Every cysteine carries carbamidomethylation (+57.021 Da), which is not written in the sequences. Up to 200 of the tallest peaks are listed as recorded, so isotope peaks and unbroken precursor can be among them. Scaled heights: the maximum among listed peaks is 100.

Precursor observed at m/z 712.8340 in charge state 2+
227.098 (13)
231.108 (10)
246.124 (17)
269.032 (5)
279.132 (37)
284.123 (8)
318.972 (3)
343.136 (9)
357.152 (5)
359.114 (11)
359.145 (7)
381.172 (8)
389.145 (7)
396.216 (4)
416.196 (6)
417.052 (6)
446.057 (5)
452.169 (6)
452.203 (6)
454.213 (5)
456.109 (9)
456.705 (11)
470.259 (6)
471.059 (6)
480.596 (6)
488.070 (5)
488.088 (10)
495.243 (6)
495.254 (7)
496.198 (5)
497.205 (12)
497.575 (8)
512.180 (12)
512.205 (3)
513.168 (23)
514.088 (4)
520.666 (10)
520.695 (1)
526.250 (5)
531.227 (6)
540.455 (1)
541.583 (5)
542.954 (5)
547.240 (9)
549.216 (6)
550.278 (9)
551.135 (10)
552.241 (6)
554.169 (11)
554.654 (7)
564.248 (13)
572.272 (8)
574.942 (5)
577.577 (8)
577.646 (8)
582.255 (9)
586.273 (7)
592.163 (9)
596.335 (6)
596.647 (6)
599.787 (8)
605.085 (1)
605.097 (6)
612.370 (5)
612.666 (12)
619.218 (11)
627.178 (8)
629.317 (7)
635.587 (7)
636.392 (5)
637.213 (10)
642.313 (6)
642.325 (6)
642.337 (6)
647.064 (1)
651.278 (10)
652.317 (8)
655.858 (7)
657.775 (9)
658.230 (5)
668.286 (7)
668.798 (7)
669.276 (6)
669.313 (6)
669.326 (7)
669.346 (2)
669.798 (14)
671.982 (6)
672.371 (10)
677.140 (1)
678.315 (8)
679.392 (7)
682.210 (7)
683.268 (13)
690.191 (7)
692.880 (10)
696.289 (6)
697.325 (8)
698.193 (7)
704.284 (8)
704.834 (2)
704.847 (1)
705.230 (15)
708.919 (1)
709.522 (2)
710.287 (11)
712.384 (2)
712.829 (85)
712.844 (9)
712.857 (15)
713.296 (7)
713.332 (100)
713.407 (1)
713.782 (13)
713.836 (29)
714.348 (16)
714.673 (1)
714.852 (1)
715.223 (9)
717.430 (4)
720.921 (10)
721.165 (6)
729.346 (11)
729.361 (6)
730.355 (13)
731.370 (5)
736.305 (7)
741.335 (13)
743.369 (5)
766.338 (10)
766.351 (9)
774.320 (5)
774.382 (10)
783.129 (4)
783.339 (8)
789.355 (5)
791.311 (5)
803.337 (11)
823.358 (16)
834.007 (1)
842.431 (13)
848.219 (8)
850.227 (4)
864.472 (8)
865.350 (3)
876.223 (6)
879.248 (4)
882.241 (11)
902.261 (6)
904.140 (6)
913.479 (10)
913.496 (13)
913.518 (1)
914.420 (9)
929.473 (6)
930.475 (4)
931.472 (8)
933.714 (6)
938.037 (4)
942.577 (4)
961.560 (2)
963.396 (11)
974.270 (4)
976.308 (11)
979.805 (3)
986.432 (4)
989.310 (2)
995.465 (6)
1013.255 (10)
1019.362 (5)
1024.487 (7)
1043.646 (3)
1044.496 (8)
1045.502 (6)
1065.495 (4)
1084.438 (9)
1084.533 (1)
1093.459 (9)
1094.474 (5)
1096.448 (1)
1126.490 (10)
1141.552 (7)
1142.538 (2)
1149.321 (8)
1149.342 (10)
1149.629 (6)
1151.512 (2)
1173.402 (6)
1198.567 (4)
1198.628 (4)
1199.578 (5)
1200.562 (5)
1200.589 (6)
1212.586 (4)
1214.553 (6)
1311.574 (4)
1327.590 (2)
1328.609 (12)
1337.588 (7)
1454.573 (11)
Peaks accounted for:
  495.25 y4
  642.34 y5 +F
  729.36 y6 +S
  842.43 y7 +I
  929.47 y8 +S
  1044.50 y9 +D
  1141.55 y10 +P
  1198.57 y11 +G
  599.79 y11^2
  1327.59 y12 +E
  227.10 b2 +PE
  284.12 b3 +G
  381.17 b4 +P
  496.20 b5 +D
  783.34 b8 +SIS
  1093.46 b10 +FY
  678.32 b7-H2O
  930.48 y8 13C
  1045.50 y9 13C
  1199.58 y11 13C
  1200.59 y11 13C2
Interpretation: PEGPDSISFYNAK (0.70)

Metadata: The sample: organism: Macaca fascicularis; material: sperm. The proteins were cleaved with trypsin. The mass spectrometer was timsTOF Pro.